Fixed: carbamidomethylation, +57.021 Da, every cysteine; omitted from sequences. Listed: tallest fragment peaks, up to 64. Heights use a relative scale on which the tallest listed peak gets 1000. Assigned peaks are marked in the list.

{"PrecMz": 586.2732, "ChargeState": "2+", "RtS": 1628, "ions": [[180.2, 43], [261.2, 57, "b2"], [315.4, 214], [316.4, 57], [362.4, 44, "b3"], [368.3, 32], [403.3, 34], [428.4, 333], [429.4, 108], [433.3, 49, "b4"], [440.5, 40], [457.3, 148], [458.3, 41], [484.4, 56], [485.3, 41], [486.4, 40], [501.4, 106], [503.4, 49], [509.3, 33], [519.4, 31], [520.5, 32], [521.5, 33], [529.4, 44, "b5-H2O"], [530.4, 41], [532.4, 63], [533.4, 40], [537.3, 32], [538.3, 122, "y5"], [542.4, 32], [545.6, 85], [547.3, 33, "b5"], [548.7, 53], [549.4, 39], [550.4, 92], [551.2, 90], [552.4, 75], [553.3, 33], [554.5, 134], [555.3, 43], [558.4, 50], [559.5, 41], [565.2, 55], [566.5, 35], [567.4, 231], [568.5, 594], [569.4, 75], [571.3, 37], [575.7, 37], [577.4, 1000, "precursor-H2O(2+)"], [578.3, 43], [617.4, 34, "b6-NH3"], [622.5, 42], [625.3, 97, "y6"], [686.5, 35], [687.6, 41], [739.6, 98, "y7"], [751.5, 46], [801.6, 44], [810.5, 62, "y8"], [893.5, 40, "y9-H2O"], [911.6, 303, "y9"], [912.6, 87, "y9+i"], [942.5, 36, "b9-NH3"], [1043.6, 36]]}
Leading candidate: LM[Oxidation]TANSPEVHG [99%]
Elemental formula: C48H78N14O18S
Precursor error: -1.8 ppm
Backbone bonds with an ion: 5 of 10
Protein's organism: Mus musculus

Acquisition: Species of origin: Mus musculus. Conditions of this sample: run type: fraction series; material: brain; extract: whole proteome, in-gel tryptic digest; fraction: 12. The digest was prepared with trypsin. Spectra from LTQ Orbitrap, fragmentation method CID. MS2 resolution: low (0.5 m/z tolerance).